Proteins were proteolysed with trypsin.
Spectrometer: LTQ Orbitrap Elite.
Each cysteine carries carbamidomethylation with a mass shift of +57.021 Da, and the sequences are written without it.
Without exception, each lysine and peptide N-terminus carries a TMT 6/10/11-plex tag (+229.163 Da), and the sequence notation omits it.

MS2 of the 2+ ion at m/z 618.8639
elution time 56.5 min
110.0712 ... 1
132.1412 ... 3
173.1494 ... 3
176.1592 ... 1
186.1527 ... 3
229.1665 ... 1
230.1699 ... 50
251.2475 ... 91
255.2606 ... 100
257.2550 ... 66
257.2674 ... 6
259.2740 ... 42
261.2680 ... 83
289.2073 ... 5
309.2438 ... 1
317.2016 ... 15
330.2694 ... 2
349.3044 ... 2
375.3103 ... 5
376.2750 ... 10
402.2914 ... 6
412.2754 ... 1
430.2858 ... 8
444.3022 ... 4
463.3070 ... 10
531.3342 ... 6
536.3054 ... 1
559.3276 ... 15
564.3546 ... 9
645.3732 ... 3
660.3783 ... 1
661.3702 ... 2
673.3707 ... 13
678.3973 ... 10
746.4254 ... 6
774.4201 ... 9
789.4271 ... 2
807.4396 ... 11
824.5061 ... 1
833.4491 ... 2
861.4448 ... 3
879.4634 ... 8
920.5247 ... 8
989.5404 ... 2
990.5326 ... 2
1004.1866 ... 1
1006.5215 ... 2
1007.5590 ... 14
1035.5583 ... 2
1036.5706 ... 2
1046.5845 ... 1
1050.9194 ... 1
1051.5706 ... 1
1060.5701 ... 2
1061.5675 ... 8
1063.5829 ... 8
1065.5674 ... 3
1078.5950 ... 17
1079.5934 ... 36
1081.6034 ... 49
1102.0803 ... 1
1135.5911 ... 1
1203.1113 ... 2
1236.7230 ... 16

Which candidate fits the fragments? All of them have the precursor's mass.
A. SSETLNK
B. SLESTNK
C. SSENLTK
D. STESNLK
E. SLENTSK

E fits best. How many b and y ions match? 4 for A, 8 for B, 4 for C, 4 for D and 12 for E.

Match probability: 99%
Annotation: 230.1699 [whole tag] | 289.2073 [a1] | 317.2016 [b1] | 376.2750 [y1] | 402.2914 [a2] | 412.2754 [b2-H2O] | 430.2858 [b2] | 463.3070 [y2] | 531.3342 [a3] | 559.3276 [b3] | 564.3546 [y3] | 645.3732 [a4] | 661.3702 [y4-NH3] | 673.3707 [b4] | 678.3973 [y4] | 746.4254 [a5] | 774.4201 [b5] | 789.4271 [y5-H2O] | 807.4396 [y5] | 861.4448 [b6] | 920.5247 [y6] | 1236.7230 [precursor]